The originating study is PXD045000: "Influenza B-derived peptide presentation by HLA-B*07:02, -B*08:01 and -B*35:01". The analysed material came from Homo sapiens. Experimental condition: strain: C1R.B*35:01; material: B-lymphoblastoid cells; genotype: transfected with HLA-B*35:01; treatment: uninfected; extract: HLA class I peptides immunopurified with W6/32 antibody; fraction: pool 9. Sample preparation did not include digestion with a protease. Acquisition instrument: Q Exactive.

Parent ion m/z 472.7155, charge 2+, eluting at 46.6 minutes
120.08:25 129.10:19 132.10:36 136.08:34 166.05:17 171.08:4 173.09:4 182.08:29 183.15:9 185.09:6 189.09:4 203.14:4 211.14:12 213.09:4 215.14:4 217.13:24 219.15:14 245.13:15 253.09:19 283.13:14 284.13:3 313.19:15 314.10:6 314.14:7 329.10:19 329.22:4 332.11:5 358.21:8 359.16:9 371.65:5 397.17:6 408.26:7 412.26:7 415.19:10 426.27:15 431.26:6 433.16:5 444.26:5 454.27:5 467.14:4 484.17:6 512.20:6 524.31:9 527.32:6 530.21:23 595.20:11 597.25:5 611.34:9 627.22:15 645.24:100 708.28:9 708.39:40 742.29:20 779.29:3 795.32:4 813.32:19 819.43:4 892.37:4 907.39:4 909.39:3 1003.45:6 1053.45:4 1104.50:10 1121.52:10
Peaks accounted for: 132.10 is y1 +L, 203.14 is y2 +A, 213.09 is b2 +DP, 314.14 is b3 +T, 415.19 is b4 +T, 530.21 is b5 +D, 645.24 is b6 +D, 742.29 is b7 +P, 813.32 is b8 +A, 397.17 is b4-18, 512.20 is b5-18, 627.22 is b6-18, 795.32 is b8-18, 185.09 is a2, 284.13 is internal DPA, 314.10 is internal TDD-18, 332.11 is internal TDD, 433.16 is internal TTDD
Matches:
1. DPTTDDPAL: 98%
Modifications: none
Monoisotopic mass: 943.4135 Da
Mass error: +3.2 ppm
Explained intensity: 36%
Bond coverage: 7 of 8
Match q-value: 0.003
Protein's organism: Homo sapiens
Residues the ladder does not order: D1-P2